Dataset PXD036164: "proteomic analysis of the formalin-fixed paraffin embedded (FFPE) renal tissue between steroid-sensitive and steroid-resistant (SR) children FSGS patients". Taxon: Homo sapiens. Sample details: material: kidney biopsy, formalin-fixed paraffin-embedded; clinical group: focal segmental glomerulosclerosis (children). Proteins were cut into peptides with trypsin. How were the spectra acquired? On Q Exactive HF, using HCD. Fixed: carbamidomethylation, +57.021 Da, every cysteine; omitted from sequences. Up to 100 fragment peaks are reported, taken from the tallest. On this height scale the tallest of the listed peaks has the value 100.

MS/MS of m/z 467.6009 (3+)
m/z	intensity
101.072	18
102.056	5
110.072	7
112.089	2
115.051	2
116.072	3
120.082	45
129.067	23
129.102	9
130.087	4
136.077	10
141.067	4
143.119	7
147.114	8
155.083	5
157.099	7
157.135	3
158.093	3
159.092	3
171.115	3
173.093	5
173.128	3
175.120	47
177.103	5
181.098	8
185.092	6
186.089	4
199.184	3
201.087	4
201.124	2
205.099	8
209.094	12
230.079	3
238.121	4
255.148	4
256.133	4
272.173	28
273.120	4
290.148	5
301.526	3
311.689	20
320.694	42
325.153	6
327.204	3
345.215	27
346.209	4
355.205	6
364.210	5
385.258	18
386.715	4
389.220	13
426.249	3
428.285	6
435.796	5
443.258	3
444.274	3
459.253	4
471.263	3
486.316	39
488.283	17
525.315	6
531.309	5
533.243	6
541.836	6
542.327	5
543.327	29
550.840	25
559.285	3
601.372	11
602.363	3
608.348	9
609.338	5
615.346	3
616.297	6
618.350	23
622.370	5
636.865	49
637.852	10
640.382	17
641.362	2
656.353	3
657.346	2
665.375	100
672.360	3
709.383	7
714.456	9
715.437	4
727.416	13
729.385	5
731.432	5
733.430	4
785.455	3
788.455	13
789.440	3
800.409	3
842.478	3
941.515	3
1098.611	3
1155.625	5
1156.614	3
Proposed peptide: AGGDETK(+28.03)LLVVDR, probability 0.90
Theoretical neutral mass: 1399.7671 Da; Mass error: +9.8 ppm; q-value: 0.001; Measured neutral mass: 1399.781 Da; Order taken from the database: none
Explained peaks: 175.120 is y1; 290.148 is y2; 389.220 is y3; 488.283 is y4; 601.372 is y5; 714.456 is y6; 435.796 is y7 2+; 486.316 is y8 2+; 550.840 is y9 2+; 608.348 is y10 2+; 636.865 is y11 2+; 665.375 is y12 2+; 129.067 is b2; 186.089 is b3; 800.409 is b8; 273.120 is y2-NH3; 471.263 is y4-NH3; 541.836 is y9-H2O 2+; 542.327 is y9-NH3 2+; 101.072 is a2; 158.093 is a3; 115.051 is internal-GG; 230.079 is internal-GGD; 102.056 is imm. E; 112.089 is imm. R-NH3